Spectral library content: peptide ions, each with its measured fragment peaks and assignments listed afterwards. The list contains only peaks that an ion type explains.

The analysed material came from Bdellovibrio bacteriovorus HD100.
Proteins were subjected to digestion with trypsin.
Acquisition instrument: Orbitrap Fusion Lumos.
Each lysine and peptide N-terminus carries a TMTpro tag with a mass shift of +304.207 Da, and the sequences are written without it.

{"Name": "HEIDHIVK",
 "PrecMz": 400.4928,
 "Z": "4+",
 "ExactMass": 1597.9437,
 "mzs": [110.071,221.641,223.155,225.098,251.150,253.092,286.162,305.214,312.834,342.704,366.176,391.213,442.274,451.320,459.741,468.747,525.287,550.389,571.316,579.348,656.404,663.473,684.402,799.427],
 "intensities": [81,13,3,15,3,9,15,14,6,3,11,6,28,100,8,54,3,68,28,2,3,7,17,82],
 "ion": ["imm H","b1^2+","int. HI-28","int. DH-28","int. HI","int. DH","b2^2+","tag ion","b5^3+","b3^2+","int. IDH","b4-18^2+","b1","y1","b5-18^2+","b5^2+","b6^2+","y2","b2","y7^2+","a3","y3","b3","b4"]}
ID confidence: 0.99

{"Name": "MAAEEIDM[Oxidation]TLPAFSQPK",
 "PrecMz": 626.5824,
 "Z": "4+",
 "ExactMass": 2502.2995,
 "mzs": [120.080,169.097,216.097,263.068,274.690,305.215,316.166,346.106,364.117,403.196,436.254,451.320,507.290,531.255,548.372,578.328,659.404,707.372,836.412,949.496,1064.519],
 "intensities": [18,9,5,7,32,6,6,18,6,6,6,28,16,7,100,22,8,32,50,23,13],
 "ion": ["imm F","int. PA","int. SQ","int. DM[Oxidation]","y2^2+","tag ion","int. PAF","int. DM[Oxidation]T-18","int. DM[Oxidation]T","int. PAFS","b1","y1","b2","int. PAFSQ","y2","b3","y3-17","b4","b5","b6","b7"]}
ID confidence: 0.99

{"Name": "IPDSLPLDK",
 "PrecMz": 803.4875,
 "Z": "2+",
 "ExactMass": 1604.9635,
 "mzs": [305.214,390.303,418.298,451.320,546.318,566.343,630.377,679.424,717.408,776.483,830.491,889.568,976.597,1188.679],
 "intensities": [61,39,100,42,16,7,15,8,7,87,11,9,19,53],
 "ion": ["tag ion","a1","b1","y1","y7^2+","y2","b3","y3","b4","y4","b5","y5","y6","y8"]}
ID confidence: 0.99

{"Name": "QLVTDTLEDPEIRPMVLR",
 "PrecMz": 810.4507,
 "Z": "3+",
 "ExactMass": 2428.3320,
 "mzs": [175.118,227.103,305.214,433.272,442.777,496.285,546.356,547.310,555.825,613.338,615.362,645.424,746.472,754.437,784.925,804.775,861.498,867.519,884.548,892.962,907.994,942.494,944.535,962.545,996.559,999.038,1071.571,1093.617,1110.642,1128.111,1204.666,1208.641,1319.696,1337.683],
 "intensities": [6,2,2,5,15,1,7,5,100,3,6,6,2,2,10,1,4,2,2,2,1,2,1,2,2,3,2,8,14,2,1,2,12,2],
 "ion": ["y1","int. PE","tag ion","b1","y7^2+","int. PEIR","b2","y9-17^2+","y9^2+","y10^2+","y5","b3","b4","y6-17","y13^2+","prec-17^3+","b5","y7-17","y7","y15^2+","b13^2+","y16^2+","b6-18","b6","y8-17","y17^2+","b16^2+","y9-17","y9","b17^2+","b8","y10-17","b9","y11-17"]}
ID confidence: 0.99

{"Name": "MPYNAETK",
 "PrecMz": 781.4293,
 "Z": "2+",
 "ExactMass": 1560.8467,
 "mzs": [305.214,375.165,408.259,436.255,446.201,451.320,552.367,575.246,663.399,668.377,681.407,696.367,752.448,772.927,810.412,866.492,867.496,881.447,1010.497,1029.538,1126.603],
 "intensities": [30,7,36,100,5,24,23,7,4,3,10,6,13,2,8,9,9,4,5,2,34],
 "ion": ["tag ion","int. PYN","a1","b1","int. PYNA","y1","y2","int. PYNAE","y3-18","a3","y3","b3","y4","prec-17^2+","b4","y5","y5 iso1","b5","b6","y6","y7"]}
ID confidence: 0.99

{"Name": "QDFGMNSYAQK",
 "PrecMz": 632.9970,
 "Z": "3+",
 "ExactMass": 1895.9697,
 "mzs": [136.075,202.082,281.679,305.215,320.125,433.273,451.319,548.299,579.377,650.414,667.375,695.368,752.388,813.480,855.434,883.431,997.479,1066.494,1084.503],
 "intensities": [43,10,8,14,4,17,64,37,45,55,5,25,100,8,13,43,13,20,14],
 "ion": ["imm Y","int. NS","y2-17^2+","tag ion","int. DFG","b1","y1","b2","y2","y3","a3","b3","b4","y4","a5","b5","b6","b7-18","b7"]}
ID confidence: 0.99